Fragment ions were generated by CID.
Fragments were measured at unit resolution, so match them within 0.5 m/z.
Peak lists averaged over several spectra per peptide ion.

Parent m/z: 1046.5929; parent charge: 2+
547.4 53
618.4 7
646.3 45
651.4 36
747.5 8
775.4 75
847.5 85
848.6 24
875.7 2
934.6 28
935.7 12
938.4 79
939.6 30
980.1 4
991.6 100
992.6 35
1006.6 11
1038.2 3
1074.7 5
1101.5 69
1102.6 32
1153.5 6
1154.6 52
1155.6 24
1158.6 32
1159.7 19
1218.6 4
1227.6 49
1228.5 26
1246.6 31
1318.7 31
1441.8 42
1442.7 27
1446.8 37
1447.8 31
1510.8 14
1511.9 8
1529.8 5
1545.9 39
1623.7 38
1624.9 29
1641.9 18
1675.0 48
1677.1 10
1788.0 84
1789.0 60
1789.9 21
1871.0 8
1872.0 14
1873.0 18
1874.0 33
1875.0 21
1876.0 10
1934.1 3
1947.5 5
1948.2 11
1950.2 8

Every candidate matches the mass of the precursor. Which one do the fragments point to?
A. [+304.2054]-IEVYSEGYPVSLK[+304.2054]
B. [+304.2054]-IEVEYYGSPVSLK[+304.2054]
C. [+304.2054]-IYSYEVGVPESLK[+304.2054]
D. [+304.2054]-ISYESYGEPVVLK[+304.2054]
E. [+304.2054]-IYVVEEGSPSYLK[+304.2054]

Option B. b and y ions that find a matching peak: 9 for A, 16 for B, 5 for C, 2 for D and 3 for E.

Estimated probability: 99%
Ion assignments: 547.4 (b2), 618.4 (a3), 646.3 (b3), 651.4 (y3), 747.5 (a4), 775.4 (b4), 847.5 (y5), 848.6 (y5 iso1), 934.6 (y6), 935.7 (y6 iso1), 938.4 (b5), 939.6 (b5 iso1), 991.6 (y7), 992.6 (y7 iso1), 1101.5 (b6), 1102.6 (b6 iso1), 1154.6 (y8), 1155.6 (y8 iso1), 1158.6 (b7), 1159.7 (b7 iso1), 1227.6 (b8-H2O), 1228.5 (b8-H2O iso1), 1441.8 (b10), 1442.7 (b10 iso1), 1446.8 (y10), 1447.8 (y10 iso1), 1510.8 (b11-H2O), 1511.9 (b11-H2O iso1), 1545.9 (y11), 1641.9 (b12), 1675.0 (y12)